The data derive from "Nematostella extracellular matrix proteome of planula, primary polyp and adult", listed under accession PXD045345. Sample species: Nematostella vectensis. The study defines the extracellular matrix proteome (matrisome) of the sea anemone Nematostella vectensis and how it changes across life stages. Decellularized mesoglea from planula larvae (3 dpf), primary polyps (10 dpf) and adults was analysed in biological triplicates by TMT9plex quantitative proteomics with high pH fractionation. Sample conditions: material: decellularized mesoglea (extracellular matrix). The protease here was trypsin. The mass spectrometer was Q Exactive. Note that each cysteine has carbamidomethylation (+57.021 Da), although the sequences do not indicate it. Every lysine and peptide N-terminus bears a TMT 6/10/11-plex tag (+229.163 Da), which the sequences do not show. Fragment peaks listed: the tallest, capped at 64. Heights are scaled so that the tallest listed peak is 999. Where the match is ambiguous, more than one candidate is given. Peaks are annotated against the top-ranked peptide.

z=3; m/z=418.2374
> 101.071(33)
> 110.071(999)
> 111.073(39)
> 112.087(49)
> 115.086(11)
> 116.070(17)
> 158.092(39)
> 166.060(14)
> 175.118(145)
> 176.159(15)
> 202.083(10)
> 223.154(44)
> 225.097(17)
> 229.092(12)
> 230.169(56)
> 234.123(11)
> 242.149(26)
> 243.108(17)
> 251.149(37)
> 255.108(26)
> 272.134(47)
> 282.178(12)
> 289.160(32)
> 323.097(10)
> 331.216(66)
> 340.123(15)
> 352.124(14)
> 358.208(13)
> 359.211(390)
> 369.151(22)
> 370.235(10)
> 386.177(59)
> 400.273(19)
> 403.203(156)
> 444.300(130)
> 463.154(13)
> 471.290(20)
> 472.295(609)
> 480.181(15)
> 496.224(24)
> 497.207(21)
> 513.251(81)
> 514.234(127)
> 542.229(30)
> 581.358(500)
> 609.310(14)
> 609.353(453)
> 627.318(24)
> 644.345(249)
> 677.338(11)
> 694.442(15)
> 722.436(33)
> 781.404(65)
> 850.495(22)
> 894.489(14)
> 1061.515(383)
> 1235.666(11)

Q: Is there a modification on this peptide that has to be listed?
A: No.

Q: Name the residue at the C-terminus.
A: Arginine, symbol R.

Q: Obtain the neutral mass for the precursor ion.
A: Applying (m/z − 1.00728) × 3 yields 1251.690 Da.

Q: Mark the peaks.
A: immonium H at 110.071, b2 at 472.295, a3 at 581.358, b3 at 609.353, b1 at 359.211, y5 at 644.345, y3 at 403.203, y1 at 175.118, a2 at 444.300, y4-NH3 at 514.234, y4-H2O at 513.251, a1 at 331.216, y6 at 781.404, y3-NH3 at 386.177, intact tag at 230.169, immonium R-NH3 at 112.087, y2-NH3 at 272.134, int(LH-CO) at 223.154, y1-NH3 at 158.092, immonium H+i at 111.073, int(LH) at 251.149, immonium Q at 101.071, b4 at 722.436, y2 at 289.160, int(IQ) at 242.149, y5-NH3 at 627.318, b5 at 850.495, int(QN) at 243.108, a4 at 694.442, y7 at 894.489, int(NN) at 229.092

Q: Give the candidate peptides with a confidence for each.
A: {"ELHIQNNR": 0.99}

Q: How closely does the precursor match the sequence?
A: Theoretical m/z 418.2368; mass error +1.4 ppm.

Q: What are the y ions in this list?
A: y1, y2, y3, y5, y6 and y7.

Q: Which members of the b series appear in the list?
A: b1, b2, b3, b4 and b5.